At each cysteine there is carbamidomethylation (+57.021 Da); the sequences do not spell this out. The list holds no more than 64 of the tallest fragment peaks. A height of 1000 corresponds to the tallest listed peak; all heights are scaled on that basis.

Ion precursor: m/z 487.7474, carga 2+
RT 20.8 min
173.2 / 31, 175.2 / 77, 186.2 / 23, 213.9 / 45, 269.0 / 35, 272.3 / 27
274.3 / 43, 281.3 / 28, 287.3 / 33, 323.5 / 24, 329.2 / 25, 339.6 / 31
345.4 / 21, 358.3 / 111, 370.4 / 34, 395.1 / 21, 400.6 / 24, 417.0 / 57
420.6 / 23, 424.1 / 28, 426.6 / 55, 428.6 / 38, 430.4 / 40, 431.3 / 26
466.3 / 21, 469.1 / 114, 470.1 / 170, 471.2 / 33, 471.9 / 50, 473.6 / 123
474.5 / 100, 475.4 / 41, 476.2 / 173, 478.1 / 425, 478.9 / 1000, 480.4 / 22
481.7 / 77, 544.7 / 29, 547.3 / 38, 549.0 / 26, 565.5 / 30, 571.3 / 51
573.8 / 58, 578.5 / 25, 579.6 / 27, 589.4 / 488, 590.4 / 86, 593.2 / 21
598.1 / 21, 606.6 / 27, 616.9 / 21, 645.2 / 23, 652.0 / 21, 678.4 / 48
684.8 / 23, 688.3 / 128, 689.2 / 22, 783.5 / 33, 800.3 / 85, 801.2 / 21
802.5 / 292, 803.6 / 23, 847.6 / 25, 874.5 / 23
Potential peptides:
1. ATNVDEAVR | 0.99
PTMs: none; Monoisotopic mass: 973.4829 Da; Error: -2.7 ppm; Bond coverage: 6 of 8; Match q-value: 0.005; Measured neutral mass: 973.480 Da; Cleavage: one end was not made by the enzyme; Residues the ladder does not order: A1-T2, D5-E6
Assigned peaks: [(173.2, "b2"), (175.2, "y1"), (274.3, "y2"), (287.3, "b3"), (345.4, "y3"), (358.3, "a4"), (478.9, "parent-H2O(2+)"), (571.3, "y5-H2O"), (589.4, "y5"), (590.4, "y5 M+1"), (688.3, "y6"), (689.2, "y6 M+1"), (783.5, "b8-NH3"), (800.3, "b8"), (801.2, "b8 M+1"), (802.5, "y7"), (803.6, "y7 M+1")]

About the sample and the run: The biological source of the sample is Arabidopsis thaliana. Sample conditions: material: recombinant phototropin2 protein. Digestion: trypsin. Measured on LTQ Orbitrap (CID). Expect fragment mass errors of up to 0.5 m/z.